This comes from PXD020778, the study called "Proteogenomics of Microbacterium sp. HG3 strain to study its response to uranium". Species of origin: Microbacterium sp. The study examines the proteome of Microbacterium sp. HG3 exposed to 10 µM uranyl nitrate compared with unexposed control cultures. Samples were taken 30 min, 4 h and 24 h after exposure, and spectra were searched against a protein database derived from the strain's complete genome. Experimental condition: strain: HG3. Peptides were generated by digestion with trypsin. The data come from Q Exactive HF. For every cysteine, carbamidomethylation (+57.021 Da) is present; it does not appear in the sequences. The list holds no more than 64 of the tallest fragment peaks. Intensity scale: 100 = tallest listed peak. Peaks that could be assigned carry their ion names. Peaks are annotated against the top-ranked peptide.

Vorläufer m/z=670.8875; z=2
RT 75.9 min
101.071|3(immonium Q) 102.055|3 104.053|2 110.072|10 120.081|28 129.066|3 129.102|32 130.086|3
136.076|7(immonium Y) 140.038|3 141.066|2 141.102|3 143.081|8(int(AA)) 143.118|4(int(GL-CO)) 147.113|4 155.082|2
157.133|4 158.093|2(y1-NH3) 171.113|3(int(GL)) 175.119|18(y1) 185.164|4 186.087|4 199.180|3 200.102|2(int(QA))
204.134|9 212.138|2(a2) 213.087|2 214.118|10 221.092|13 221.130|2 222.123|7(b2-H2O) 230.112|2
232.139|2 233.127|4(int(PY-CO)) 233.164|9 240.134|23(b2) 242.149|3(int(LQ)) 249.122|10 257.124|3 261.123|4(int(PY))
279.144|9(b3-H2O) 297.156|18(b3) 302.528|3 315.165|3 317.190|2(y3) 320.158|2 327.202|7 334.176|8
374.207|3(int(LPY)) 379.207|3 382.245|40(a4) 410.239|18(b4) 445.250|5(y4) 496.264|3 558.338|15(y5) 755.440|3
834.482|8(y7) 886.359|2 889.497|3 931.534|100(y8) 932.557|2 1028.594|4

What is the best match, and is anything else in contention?
  (pyro)-QKGLPYLLQAAR (high, 99%)

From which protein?
D-inositol 3-phosphate glycosyltransferase (glgA, A0AAD3X532, Microbacterium maritypicum), residues 210 to 221 (other genes whose proteins hold it: 1).